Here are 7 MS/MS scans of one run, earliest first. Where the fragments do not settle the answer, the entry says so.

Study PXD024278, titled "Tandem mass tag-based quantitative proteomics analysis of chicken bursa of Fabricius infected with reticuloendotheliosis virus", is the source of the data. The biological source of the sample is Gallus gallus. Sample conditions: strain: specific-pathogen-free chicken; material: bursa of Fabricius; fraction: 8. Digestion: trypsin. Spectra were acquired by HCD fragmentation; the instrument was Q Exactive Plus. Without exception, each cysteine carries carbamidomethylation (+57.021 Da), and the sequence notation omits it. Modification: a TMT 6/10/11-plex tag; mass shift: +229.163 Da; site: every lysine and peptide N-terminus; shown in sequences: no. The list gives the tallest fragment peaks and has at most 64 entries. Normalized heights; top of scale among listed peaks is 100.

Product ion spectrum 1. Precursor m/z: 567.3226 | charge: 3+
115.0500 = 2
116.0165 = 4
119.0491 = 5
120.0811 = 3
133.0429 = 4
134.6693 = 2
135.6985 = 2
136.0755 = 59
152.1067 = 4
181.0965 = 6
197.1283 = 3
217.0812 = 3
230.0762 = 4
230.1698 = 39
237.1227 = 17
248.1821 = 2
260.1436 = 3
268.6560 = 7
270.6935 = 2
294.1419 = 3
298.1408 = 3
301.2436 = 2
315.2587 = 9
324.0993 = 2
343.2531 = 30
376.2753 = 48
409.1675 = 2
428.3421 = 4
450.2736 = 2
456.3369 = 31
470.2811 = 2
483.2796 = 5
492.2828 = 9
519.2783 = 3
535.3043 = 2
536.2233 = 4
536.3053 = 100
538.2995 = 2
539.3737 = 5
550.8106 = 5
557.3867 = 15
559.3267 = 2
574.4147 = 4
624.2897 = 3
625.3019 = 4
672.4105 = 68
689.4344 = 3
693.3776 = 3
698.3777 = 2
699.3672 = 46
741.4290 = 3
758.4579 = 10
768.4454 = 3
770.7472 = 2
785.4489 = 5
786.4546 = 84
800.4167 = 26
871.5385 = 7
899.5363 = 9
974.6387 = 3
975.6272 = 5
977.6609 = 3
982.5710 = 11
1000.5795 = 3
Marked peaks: 376.2753 y1 +K, 536.3053 y2 +C, 268.6560 y2++, 699.3672 y3 +Y, 800.4167 y4 +T, 343.2531 b1 +I, 456.3369 b2 +I, 557.3867 b3 +T, 672.4105 b4 +D, 786.4546 b5 +N, 899.5363 b6 +L, 1000.5795 b7 +T, 519.2783 y2-NH3, 260.1436 y2-NH3++, 539.3737 b3-H2O, 768.4454 b5-H2O, 982.5710 b7-H2O, 315.2587 a1, 428.3421 a2, 758.4579 a5, 871.5385 a6, 217.0812 int(TD), 230.0762 int(DN), 324.0993 int(YC), 133.0429 Imm-C(cam), 136.0755 Imm-Y, 230.1698 cleaved tag
Top hit: IITDNLTYCK via the M+1 peak - high, 99%
Monoisotopic mass: 1697.9428 Da | Organism: Gallus gallus | Precursor neutral mass: 1698.946 Da (M+1 peak) | Residues whose order the peaks leave open: none

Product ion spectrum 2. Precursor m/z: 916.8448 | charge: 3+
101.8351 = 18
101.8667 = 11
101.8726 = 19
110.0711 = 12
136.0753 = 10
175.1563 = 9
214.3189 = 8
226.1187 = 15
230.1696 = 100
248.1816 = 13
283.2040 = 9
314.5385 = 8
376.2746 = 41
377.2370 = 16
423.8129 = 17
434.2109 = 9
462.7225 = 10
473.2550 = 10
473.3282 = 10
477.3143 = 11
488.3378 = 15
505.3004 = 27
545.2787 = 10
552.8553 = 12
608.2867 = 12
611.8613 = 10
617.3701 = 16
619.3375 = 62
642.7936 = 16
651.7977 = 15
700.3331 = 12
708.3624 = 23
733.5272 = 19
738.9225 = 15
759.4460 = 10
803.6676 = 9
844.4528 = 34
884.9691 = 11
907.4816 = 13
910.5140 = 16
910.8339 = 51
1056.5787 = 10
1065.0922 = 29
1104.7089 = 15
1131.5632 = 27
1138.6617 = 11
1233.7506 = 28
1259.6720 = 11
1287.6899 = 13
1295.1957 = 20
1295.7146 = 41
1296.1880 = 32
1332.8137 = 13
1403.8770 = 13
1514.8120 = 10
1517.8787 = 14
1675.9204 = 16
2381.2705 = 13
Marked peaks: 376.2746 y1 +K, 733.5272 y2 +K, 423.8129 y3++ +I, 488.3378 y4++ +E, 1104.7089 y5 +E, 552.8553 y5++, 1233.7506 y6 +E, 617.3701 y6++, 1332.8137 y7 +V, 1403.8770 y8 +A, 1517.8787 y9 +N, 759.4460 y9++, 1065.0922 y15++, 377.2370 b1 +F, 505.3004 b2 +Q, 619.3375 b3 +N, 844.4528 b5 +PQ, 1131.5632 b8 +TEG, 1056.5787 y15-NH3++, 910.5140 precursor-H2O+++, 910.8339 precursor-NH3+++, 226.1187 int(PQ), 230.1696 cleaved tag
Top hit: FQNPQTEGVNAVEEEIKK via the M+1 peak - high, 99%
Monoisotopic mass: 2746.5110 Da | Organism: Gallus gallus | Precursor neutral mass: 2747.513 Da (M+1 peak) | Residues whose order the peaks leave open: P4-Q5, T6-G8

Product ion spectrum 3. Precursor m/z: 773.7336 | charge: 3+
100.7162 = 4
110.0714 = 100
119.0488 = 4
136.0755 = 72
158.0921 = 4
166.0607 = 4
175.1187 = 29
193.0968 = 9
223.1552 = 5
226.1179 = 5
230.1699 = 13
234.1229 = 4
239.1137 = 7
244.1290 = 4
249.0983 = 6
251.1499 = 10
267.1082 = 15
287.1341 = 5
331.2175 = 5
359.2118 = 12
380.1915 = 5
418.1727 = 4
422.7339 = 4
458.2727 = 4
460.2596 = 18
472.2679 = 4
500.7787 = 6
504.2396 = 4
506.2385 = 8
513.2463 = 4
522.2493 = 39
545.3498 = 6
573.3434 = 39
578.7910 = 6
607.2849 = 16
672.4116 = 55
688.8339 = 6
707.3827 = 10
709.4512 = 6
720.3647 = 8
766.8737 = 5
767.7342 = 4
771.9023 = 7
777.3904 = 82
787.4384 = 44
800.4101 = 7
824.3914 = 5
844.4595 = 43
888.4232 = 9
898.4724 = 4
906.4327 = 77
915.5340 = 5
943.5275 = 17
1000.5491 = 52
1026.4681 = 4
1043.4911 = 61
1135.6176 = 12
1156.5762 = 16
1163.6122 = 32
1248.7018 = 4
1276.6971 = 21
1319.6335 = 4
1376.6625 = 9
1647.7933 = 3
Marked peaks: 175.1187 y1 +R, 506.2385 y4 +AME, 607.2849 y5 +T, 720.3647 y6 +L, 777.3904 y7 +G, 906.4327 y8 +E, 1043.4911 y9 +H, 522.2493 y9++, 1156.5762 y10 +L, 578.7910 y10++, 1319.6335 y11 +Y, 1376.6625 y12 +G, 688.8339 y12++, 766.8737 y14++ +GV, 824.3914 y15++ +N[+0.9840], 359.2118 b1 +E, 460.2596 b2 +T, 573.3434 b3 +L, 672.4116 b4 +V, 787.4384 b5 +N[+0.9840], 844.4595 b6 +G, 943.5275 b7 +V, 1000.5491 b8 +G, 1163.6122 b9 +Y, 1276.6971 b10 +L, 707.3827 b11++ +H, 771.9023 b12++ +E, 800.4101 b13++ +G, 158.0921 y1-NH3, 287.1341 y2-NH3, 418.1727 y3-NH3, 380.1915 y7-H2O++, 888.4232 y8-H2O, 1026.4681 y9-NH3, 513.2463 y9-H2O++, 898.4724 b15-H2O++, 331.2175 a1, 545.3498 a3, 915.5340 a7, 1135.6176 a9, 1248.7018 a10, 767.7342 precursor-H2O+++, 223.1552 int(LH-CO), 239.1137 int(HE-CO), 249.0983 int(HE-H2O), 251.1499 int(LH), 267.1082 int(HE), 110.0714 Imm-H, 136.0755 Imm-Y, 230.1699 cleaved tag
Top hit: ETLVN[+0.9840]GVGYLHEGLTAMER - high, 99%
Monoisotopic mass: 2318.1779 Da | Organism: Gallus gallus | Precursor neutral mass: 2318.179 Da | Residues whose order the peaks leave open: A16-E18

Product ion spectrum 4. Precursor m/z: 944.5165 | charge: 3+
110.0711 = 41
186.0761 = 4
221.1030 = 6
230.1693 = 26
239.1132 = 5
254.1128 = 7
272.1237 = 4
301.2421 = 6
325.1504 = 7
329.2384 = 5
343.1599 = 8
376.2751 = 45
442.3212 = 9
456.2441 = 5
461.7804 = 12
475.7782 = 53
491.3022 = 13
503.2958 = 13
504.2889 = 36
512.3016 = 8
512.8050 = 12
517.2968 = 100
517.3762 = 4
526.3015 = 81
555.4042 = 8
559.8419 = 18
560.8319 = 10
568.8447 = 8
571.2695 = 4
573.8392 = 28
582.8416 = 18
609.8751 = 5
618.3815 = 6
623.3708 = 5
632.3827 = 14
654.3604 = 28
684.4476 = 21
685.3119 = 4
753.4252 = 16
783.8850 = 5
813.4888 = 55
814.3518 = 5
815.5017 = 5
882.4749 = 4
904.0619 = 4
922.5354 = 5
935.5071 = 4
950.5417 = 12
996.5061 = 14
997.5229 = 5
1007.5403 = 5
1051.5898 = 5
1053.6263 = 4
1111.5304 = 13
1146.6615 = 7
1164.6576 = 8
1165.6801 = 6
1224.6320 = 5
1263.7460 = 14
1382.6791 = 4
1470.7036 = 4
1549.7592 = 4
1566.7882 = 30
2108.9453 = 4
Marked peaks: 376.2751 y1 +K, 491.3022 y2 +D, 654.3604 y3 +Y, 753.4252 y4 +V, 882.4749 y5 +E, 996.5061 y6 +N, 1111.5304 y7 +D, 1224.6320 y8 +L, 1382.6791 y10 +SA, 1566.7882 y12 +PS, 783.8850 y12++, 329.2384 b1 +V, 442.3212 b2 +L, 555.4042 b3 +L, 684.4476 b4 +E, 813.4888 b5 +E, 950.5417 b6 +H, 475.7782 b6++, 1051.5898 b7 +T, 526.3015 b7++, 582.8416 b8++ +L, 1263.7460 b9 +V, 632.3827 b9++, 1549.7592 y12-NH3, 517.2968 b7-H2O++, 1146.6615 b8-H2O, 573.8392 b8-H2O++, 623.3708 b9-H2O++, 301.2421 a1, 221.1030 int(HT-H2O), 239.1132 int(HT), 254.1128 int(PSS-H2O), 272.1237 int(PSS), 343.1599 int(LDN), 456.2441 int(PSSAL), 571.2695 int(PSSALD), 110.0711 Imm-H, 230.1693 cleaved tag
Top hit: VLLEEHTLVPSSALDNEVYDK via the M+2 peak - high, 99%
Monoisotopic mass: 2828.5213 Da | Precursor neutral mass: 2830.528 Da (M+2 peak) | Residues whose order the peaks leave open: P10-S11, S12-A13

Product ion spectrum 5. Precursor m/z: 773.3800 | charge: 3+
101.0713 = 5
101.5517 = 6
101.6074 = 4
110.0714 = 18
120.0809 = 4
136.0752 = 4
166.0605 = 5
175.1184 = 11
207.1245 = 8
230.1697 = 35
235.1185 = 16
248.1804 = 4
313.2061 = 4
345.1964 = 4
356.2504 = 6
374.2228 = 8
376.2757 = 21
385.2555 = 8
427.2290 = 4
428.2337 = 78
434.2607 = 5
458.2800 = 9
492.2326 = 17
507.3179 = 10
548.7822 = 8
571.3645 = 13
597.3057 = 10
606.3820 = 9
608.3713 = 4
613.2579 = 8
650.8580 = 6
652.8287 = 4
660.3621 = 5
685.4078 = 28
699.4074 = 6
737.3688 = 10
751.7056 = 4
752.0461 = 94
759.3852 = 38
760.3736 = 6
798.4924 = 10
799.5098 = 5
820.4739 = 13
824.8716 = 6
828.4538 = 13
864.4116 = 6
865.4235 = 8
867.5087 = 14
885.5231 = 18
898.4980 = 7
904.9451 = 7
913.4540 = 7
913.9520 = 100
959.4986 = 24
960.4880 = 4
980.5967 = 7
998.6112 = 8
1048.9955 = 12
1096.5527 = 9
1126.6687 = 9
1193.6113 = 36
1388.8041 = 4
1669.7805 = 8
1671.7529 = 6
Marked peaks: 376.2757 y1 +K, 507.3179 y2 +M, 606.3820 y3 +V, 650.8580 y9++, 759.3852 y11++ +GC, 865.4235 y13++ +PD, 913.9520 y14++ +P, 492.2326 b2 +M[+15.9949]D, 904.9451 y14-H2O++, 428.2337 b2-CH4SO, 737.3688 b5-CH4SO, 752.0461 precursor-CH4SO+++, 136.0752 Imm-Y, 230.1697 cleaved tag
Top hit: M[+15.9949]DPPDGCPAIVYEVMK with a sodium ion in place of a proton (+21.982 Da) (unlocalised) - low, 40%; or something unlisted - low, 60%
Precursor neutral mass: 2317.118 Da

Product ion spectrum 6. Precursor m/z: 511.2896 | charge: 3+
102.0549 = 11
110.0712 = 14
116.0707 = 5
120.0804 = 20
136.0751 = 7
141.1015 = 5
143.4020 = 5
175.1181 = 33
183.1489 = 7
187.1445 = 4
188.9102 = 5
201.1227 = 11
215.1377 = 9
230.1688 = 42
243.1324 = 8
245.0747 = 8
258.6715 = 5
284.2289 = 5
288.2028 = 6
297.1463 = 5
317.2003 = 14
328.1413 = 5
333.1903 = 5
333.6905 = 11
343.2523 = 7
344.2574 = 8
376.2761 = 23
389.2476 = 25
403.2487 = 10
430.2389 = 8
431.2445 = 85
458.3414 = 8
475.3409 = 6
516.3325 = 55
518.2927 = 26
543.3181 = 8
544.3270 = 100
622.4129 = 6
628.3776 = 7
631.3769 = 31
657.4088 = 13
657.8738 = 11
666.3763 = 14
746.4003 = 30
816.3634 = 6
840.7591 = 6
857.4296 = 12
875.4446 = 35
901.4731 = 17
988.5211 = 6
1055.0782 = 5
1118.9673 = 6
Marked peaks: 175.1181 y1 +R, 288.2028 y2 +L, 389.2476 y3 +T, 518.2927 y4 +E, 631.3769 y5 +L, 746.4003 y6 +D, 875.4446 y7 +E, 988.5211 y8 +L, 317.2003 b1 +S, 431.2445 b2 +N, 544.3270 b3 +I, 657.4088 b4 +L, 901.4731 b6 +ED, 857.4296 y7-H2O, 403.2487 a2, 516.3325 a3, 187.1445 int(TL-CO), 215.1377 int(TL), 243.1324 int(LE), 245.0747 int(ED), 102.0549 Imm-E, 230.1688 cleaved tag
Top hit: SNILEDLETLR - high, 99%
Monoisotopic mass: 1530.8456 Da | Organism: Gallus gallus | Precursor neutral mass: 1530.847 Da | Residues whose order the peaks leave open: none

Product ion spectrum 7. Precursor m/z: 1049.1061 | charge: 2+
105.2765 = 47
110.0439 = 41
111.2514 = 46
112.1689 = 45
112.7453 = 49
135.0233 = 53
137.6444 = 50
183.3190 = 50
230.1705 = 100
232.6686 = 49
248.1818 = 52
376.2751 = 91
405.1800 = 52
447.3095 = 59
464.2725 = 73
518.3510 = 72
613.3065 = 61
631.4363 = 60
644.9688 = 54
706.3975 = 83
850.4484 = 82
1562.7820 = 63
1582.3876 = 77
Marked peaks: 376.2751 y1 +K, 447.3095 y2 +A, 518.3510 y3 +A, 631.4363 y4 +L, 464.2725 b2 +SF, 706.3975 b4 +IE, 850.4484 b6 +GS, 405.1800 int(GSPY), 230.1705 cleaved tag
Top hit: SFIEGSPYLIELAAK via the M+1 peak - high, 99%
Monoisotopic mass: 2095.1971 Da | Organism: Gallus gallus | Precursor neutral mass: 2096.198 Da (M+1 peak) | Residues whose order the peaks leave open: S1-F2, I3-E4, G5-S6, P7-E11